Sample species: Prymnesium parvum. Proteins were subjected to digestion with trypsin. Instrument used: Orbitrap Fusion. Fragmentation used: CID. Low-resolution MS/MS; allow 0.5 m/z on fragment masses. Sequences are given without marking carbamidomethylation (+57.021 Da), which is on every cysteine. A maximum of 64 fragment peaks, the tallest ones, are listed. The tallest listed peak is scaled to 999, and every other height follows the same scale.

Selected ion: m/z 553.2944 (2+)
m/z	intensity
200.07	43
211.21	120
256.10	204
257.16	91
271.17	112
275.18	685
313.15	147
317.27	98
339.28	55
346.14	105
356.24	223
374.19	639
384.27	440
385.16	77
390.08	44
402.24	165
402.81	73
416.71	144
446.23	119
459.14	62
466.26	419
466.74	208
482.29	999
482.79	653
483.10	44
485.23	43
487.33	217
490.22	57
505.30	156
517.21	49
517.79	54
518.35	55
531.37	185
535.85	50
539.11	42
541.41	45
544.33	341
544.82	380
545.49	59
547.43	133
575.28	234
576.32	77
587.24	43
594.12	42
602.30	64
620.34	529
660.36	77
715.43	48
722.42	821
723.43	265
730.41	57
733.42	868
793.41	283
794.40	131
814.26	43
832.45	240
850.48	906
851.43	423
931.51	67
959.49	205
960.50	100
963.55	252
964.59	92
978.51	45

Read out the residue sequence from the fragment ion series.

Precursor m/z = 553.2944, charge = 2+, neutral mass = 1104.574 Da.

Take water plus a proton (19.018) as the start and read the y series from the C-terminus:
y? 317.27: +298.25 = a gap, left open
y? 446.23: +128.96 = E
y? 575.28: +129.05 = E
y? 722.42: +147.14 = F
y? 793.41: +70.99 = A
y? 850.48: +57.07 = G
y? 963.55: +113.07 = L/I
The whole peptide (MH+) lies 142.03 above the last y ion, matching maybe A + A

b ions: N-terminus first, starting mass one proton (1.007):
b? 256.10: +255.09 = possibly R + V (order not shown)
b? 313.15: +57.05 = G
b? 384.27: +71.12 = A
b? 531.37: +147.10 = F
b? 660.36: +128.99 = E
b? 959.49: +299.13 = possibly L/I + W (order not shown)
Delta (MH+ - H2O - last b): 128.08 = K/Q

Across the two ladders, b 959.49 to the complement of y 317.27: 170.17 = possibly A + V, or G + L/I (order not shown)

These singly charged ions give only part of the sequence: [142.03 Da]LGAFEE[170.17 Da](K/Q). Read L as L or I.

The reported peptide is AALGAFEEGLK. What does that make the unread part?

The gap of 142.03 is AA, calculated 142.074.
The gap of 170.17 is GL, calculated 170.106.
The whole peptide comes to 1104.582 Da, against 1104.574 measured.

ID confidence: confident
Marked peaks:
b(3): 256.10
b(4): 313.15
y(3): 317.27
a(5): 356.24
b(5): 384.27
b(5) 13C: 385.16
y(8)-H2O++: 416.71
y(4): 446.23
y(9)++: 482.29
y(10)++: 517.79
b(6): 531.37
prec-H2O++: 544.33
y(5): 575.28
y(5) 13C: 576.32
b(7): 660.36
y(6): 722.42
y(6) 13C: 723.43
y(7): 793.41
y(7) 13C: 794.40
y(8)-H2O: 832.45
y(8): 850.48
y(8) 13C: 851.43
a(10): 931.51
b(10): 959.49
b(10) 13C: 960.50
y(9): 963.55
y(9) 13C: 964.59